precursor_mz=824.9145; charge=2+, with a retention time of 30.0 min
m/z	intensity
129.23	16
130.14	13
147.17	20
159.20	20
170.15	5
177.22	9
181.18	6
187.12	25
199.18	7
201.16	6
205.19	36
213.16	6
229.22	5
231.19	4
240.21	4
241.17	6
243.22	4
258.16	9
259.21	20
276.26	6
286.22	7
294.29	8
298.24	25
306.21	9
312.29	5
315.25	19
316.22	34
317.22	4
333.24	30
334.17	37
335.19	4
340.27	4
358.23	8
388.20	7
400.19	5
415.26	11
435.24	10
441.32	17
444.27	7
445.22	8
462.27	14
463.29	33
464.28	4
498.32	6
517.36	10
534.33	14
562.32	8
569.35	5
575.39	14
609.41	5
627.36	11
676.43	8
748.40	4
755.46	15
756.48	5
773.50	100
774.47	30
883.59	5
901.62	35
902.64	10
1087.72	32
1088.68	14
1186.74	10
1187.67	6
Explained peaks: 147.17 = y1, 276.26 = y2, 333.24 = y3, 462.27 = y4, 575.39 = y5, 676.43 = y6, 773.50 = y7, 901.62 = y8, 1087.72 = y9, 1186.74 = y10, 205.19 = b2, 334.17 = b3, 463.29 = b4, 562.32 = b5, 748.40 = b6, 1187.67 = b10, 129.23 = y1-H2O, 258.16 = y2-H2O, 259.21 = y2-NH3, 315.25 = y3-H2O, 444.27 = y4-H2O, 755.46 = y7-H2O, 883.59 = y8-H2O, 187.12 = b2-H2O, 316.22 = b3-H2O, 445.22 = b4-H2O, 177.22 = a2, 306.21 = a3, 435.24 = a4, 534.33 = a5, 159.20 = Imm-W, 464.28 = b4 M+1, 774.47 = y7 M+1, 902.64 = y8 M+1, 1088.68 = y9 M+1
Candidate sequences:
- FGEEVWKPTLEGEK | 0.99
Calculated monoisotopic mass: 1647.8144 Da; Mass error: +0.0 ppm; Explained intensity: 76%; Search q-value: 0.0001; Protein: Calreticulin (409165, A0A7M7GLV6)

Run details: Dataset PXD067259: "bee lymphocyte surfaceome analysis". The sample originates from Apis mellifera. Experimental condition: material: hemocytes; extract: cell-surface tryptic shaving peptides. Protease: trypsin. Acquisition details: instrument Orbitrap Exploris 240, fragmentation HCD. Expect fragment mass errors of up to 0.5 m/z.